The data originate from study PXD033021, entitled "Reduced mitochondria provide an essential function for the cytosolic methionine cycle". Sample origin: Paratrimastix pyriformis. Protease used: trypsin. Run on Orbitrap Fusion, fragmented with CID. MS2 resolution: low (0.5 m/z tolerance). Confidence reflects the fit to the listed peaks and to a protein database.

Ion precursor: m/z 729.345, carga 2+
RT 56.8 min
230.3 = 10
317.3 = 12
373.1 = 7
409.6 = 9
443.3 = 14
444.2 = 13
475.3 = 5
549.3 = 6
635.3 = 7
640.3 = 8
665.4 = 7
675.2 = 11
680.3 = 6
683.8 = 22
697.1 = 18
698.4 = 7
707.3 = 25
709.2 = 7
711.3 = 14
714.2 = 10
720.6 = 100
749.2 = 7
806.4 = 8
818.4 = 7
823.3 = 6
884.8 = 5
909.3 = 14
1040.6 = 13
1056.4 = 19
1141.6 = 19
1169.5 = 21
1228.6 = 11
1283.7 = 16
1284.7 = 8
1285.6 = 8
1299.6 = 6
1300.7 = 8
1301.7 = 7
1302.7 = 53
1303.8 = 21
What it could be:
* [+229.1629]-STGC[+57.0215]NC[+57.0215]FINR | confident
Molecular formula: C56[13C]4H97N18[15N]O19S2
Calculated monoisotopic mass: 1456.6754 Da
Explained intensity: 47%
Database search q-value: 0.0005
Residues the ladder does not order: none
Fragment matches: b1 317.3; b3 475.3; y4 549.3; b4 635.3; y5 709.2; precursor-H2O^2 720.6; b5 749.2; y6-NH3 806.4; y6 823.3; b6 909.3; y8 1040.6; b7 1056.4; y9 1141.6; b8 1169.5; b9 1283.7; b9+i 1284.7